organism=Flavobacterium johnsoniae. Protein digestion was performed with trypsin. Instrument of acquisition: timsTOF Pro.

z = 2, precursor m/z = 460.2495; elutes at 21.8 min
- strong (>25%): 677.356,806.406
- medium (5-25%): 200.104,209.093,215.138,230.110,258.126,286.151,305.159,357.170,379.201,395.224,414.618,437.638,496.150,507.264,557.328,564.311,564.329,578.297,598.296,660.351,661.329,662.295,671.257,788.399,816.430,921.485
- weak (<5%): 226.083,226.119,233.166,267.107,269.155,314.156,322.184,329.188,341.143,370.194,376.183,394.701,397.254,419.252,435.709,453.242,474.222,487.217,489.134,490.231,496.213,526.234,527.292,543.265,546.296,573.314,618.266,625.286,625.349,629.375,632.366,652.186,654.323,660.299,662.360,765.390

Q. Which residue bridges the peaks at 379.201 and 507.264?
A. The two peaks differ by 128.063; this matches glutamine (Q), residue mass 128.059.

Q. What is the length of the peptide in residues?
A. Number of residues: 8.

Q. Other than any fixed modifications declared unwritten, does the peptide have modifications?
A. The answer is no.

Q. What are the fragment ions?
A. 379.201 -> y3 | 507.264 -> y4 | 578.297 -> y5 | 677.356 -> y6 | 806.406 -> y7 | 490.231 -> y4-NH3 | 660.351 -> y6-NH3 | 788.399 -> y7-H2O | 394.701 -> y7-H2O(2+) | 395.224 -> b4-H2O | 215.138 -> a2 | 200.104 -> internal AQ

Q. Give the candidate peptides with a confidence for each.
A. IEVAQTMK
Estimated confidence: high, 99%
Not ruled out: -

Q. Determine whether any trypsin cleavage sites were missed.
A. None.

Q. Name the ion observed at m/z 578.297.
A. mz=578.297; ion=y5; description=the last 5 residues (AQTMK), charge 1+

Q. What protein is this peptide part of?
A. 2-dehydro-3-deoxyphosphogluconate aldolase / (4S)-4-hydroxy-2-oxoglutarate aldolase (SAMN05444388_10715, A0A1M6YIA2), residues 7 to 14 (not unique: other genes encoding it, 1).